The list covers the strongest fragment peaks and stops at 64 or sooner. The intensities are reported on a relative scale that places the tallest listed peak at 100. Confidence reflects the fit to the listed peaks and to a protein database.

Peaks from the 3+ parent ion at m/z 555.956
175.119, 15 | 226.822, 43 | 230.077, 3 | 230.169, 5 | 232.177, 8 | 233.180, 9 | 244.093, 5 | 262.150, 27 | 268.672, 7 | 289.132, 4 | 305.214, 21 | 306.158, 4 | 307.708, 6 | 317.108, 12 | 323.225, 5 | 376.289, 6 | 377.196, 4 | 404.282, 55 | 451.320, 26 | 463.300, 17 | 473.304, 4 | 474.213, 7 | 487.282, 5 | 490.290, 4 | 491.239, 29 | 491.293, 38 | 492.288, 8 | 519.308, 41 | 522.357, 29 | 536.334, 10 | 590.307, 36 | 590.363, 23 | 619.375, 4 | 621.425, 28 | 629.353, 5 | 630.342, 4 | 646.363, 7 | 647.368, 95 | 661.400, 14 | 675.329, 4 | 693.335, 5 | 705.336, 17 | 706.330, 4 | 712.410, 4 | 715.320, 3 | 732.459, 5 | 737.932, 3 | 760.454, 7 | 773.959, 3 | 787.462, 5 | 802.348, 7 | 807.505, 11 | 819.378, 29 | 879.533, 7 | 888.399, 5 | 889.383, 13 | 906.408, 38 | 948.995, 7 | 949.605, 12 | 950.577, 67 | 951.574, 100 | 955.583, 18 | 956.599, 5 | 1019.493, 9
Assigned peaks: y1 175.119 | y2 306.158 | y3 377.196 | y4 491.239 | y5 590.307 | y6 705.336 | y7 819.378 | y8 906.408 | y9 1019.493 | b1 404.282 | b2 519.308 | b3 647.368 | b4 760.454 | y2-NH3 289.132 | y4-NH3 474.213 | y7-NH3 802.348 | y8-H2O 888.399 | y8-NH3 889.383 | b3-H2O 629.353 | b3-NH3 630.342 | a1 376.289 | a3 619.375 | a4 732.459 | internal ND 230.077 | internal DQ 244.093 | internal SND 317.108 | tag ion 305.214
Peptide call: [TMTpro]-VDQLSNDVNAMR (confidence 0.99)
Intensity explained: 45% | Cleavages seen: 11 of 11 | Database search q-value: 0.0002 | Order taken from the database: none

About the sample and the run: Protein cleavage by trypsin. Source instrument: Orbitrap Fusion Lumos.